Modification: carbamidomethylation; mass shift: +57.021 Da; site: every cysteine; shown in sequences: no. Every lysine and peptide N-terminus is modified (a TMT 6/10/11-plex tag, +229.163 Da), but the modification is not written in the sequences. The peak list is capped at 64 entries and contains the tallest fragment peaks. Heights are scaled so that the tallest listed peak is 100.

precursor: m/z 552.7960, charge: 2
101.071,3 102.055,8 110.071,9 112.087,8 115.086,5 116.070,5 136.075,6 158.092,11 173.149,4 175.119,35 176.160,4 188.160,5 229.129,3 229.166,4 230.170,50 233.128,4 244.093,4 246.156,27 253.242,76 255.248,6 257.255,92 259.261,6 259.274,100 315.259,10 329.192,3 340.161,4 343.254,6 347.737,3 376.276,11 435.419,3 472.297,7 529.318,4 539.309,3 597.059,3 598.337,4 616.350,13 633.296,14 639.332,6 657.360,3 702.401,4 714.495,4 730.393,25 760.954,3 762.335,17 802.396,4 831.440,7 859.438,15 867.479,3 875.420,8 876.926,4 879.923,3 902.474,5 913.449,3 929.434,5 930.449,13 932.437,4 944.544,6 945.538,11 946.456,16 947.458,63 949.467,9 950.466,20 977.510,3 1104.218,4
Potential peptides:
1. IEGSNEAR [0.99]
Modifications: only the fixed ones
Molecular formula: C42[13C]4H78N13[15N]O17
Calculated mass: 1103.5774 Da
Matched intensity: 33%
Cleavages seen: 7 of 7
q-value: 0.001
Residues whose order the peaks leave open: none
Fragment annotation: tag ion = 230.170; y1+ = 175.119; y2+ = 246.156; b5+ = 730.393; y7+ = 762.335; b6+ = 859.438; y6+ = 633.296; b4+ = 616.350; y1-NH3+ = 158.092; a1+ = 315.259; immonium R-NH3 = 112.087; immonium E = 102.055; b2+ = 472.297; a6+ = 831.440; b1+ = 343.254; b4-H2O+ = 598.337; a5+ = 702.401; b3+ = 529.318; b7-NH3+ = 913.449; y2-NH3+ = 229.129

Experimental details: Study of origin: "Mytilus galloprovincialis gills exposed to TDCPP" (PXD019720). Source organism: Mytilus galloprovincialis. Conditions of this sample: run type: fraction series; material: gills; mixed conditions: control, solvent control (acetone) and TDCPP 10 µg/L at 7 and 28 days; extract: high pH reversed-phase peptide fraction; fraction: fraction 1. Protease for the digest: trypsin. MS used: LTQ Orbitrap Elite.